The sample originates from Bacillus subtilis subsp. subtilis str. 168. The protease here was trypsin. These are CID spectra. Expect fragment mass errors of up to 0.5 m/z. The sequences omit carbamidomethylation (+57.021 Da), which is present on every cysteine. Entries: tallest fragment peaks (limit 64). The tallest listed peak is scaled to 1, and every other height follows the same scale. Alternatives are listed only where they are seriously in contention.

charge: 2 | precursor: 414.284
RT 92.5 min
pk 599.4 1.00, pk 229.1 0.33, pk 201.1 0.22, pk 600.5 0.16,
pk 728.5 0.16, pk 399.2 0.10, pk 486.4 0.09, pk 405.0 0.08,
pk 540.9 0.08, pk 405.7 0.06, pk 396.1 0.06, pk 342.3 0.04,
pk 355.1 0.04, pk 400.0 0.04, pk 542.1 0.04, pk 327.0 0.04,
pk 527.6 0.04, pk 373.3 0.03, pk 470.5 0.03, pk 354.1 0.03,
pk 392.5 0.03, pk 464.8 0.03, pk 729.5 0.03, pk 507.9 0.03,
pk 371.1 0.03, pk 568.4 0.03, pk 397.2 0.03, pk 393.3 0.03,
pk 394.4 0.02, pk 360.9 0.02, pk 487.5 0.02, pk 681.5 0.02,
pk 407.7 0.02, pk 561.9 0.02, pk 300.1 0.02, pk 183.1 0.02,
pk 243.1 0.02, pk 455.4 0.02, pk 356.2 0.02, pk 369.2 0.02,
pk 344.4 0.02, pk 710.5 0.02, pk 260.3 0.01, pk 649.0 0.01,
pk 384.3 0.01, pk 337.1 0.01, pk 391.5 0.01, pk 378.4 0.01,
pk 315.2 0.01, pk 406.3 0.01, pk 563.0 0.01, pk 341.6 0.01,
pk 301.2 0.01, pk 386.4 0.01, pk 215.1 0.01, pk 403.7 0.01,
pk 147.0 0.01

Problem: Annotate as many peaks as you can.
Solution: 373.3 [y3 +LLK], 486.4 [y4 +L], 599.4 [y5 +L], 728.5 [y6 +E], 229.1 [b2 +VE], 342.3 [b3 +L], 568.4 [b5 +LL], 681.5 [b6 +L], 201.1 [a2], 405.0 [p-H2O++], 487.5 [y4 13C], 600.5 [y5 13C], 729.5 [y6 13C]

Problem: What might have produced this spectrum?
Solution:
1. VELLLLK (firm)

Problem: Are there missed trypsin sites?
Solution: No.

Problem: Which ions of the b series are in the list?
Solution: b2, b3, b5 and b6.

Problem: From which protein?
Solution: S-adenosylmethionine:tRNA ribosyltransferase-isomerase (queA, O32054), residues 79 to 85.